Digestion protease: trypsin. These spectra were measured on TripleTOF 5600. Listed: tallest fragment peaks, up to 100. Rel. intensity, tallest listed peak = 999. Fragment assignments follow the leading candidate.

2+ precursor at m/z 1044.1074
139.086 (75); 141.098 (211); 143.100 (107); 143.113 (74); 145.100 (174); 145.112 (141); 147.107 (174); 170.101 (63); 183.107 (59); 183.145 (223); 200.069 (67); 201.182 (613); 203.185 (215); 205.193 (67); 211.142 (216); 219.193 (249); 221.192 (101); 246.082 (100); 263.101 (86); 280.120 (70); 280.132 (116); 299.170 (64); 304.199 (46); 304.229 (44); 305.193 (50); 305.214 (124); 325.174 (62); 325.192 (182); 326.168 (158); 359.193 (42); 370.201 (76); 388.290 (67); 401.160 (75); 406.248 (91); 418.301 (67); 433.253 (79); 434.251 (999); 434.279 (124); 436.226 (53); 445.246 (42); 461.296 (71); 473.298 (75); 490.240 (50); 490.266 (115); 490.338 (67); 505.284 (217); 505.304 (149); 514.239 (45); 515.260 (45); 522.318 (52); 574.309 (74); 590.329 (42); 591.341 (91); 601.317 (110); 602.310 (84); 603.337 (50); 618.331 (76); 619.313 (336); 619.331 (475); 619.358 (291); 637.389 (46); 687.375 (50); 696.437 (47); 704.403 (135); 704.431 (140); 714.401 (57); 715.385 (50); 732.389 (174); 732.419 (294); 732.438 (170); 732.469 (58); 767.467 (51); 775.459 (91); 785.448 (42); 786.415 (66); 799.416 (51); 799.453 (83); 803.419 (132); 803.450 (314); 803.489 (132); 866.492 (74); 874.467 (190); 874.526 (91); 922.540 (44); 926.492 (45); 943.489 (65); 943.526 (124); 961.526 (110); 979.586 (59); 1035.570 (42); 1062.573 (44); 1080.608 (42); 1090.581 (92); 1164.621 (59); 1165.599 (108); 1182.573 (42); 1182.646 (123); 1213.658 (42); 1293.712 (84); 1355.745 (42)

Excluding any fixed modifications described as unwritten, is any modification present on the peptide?
Yes, it is modified: an iTRAQ 8-plex tag on the N-terminus and an iTRAQ 8-plex tag on K10.

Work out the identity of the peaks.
{"y2": 280.132, "y4": 490.266, "y6": 979.586, "y8": 1213.658, "y10": 1355.745, "b1": 434.251, "b2": 505.284, "b3": 619.331, "b4": 732.419, "b5": 803.450, "b7": 961.526, "b9": 1165.599, "b10^2+": 799.453, "y2-NH3": 263.101, "b3-H2O": 601.317, "b3-NH3": 602.310, "b4-H2O": 714.401, "b4-NH3": 715.385, "b5-H2O": 785.448, "b5-NH3": 786.415, "b7-H2O": 943.526, "b8-H2O": 1090.581, "a3": 591.341, "a5": 775.459, "prec-NH3^2+": 1035.570, "ANL internal": 299.170, "FGK[+304.2054] internal": 637.389}

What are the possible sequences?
{"[+304.2054]-EANLAASFGK[+304.2054]PINF": 0.99}